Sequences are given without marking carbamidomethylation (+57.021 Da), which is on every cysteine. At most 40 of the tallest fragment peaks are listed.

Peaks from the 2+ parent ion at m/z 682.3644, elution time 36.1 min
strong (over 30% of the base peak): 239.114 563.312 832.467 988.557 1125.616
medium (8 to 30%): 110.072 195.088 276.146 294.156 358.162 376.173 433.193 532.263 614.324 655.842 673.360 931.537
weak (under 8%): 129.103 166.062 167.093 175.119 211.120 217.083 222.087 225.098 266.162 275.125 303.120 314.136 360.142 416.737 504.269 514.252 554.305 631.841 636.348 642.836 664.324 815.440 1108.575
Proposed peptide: THHGVPVFNTVR (high, 99%)
Modifications: none | Chemical formula: C61H94N20O16 | Intensity explained: 88% | Cleavages seen: 7 of 11 | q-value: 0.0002 | Source protein: Succinate--CoA ligase [ADP-forming] subunit alpha (sucD, A0ABX6EIT5) | Position in protein: 47-58
Fragment annotation:
- y1+, 175.119
- y5+, 636.348
- y7+, 832.467
- y7++, 416.737
- y8+, 931.537
- y9+, 988.557
- y10+, 1125.616
- y10++, 563.312
- y11++, 631.841
- b2+, 239.114
- b3+, 376.173
- b4+, 433.193
- b5+, 532.263
- y7-NH3+, 815.440
- y10-H2O++, 554.305
- b3-H2O+, 358.162
- b5-H2O+, 514.252
- a2+, 211.120
- a5+, 504.269
- precursor-H2O++, 673.360
- int HG-CO, 167.093
- int HG, 195.088
- int HH, 275.125
- int HGV, 294.156
- immonium H, 110.072

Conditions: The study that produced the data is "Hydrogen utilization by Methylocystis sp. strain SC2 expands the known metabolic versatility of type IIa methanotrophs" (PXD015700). Biological source: Methylocystis hydrogenophila. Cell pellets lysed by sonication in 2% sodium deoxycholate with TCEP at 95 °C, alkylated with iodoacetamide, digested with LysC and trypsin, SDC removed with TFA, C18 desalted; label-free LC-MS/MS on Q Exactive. Sample details: strain: SC2; material: cells. Protease used: trypsin. The peptides were measured on Q Exactive.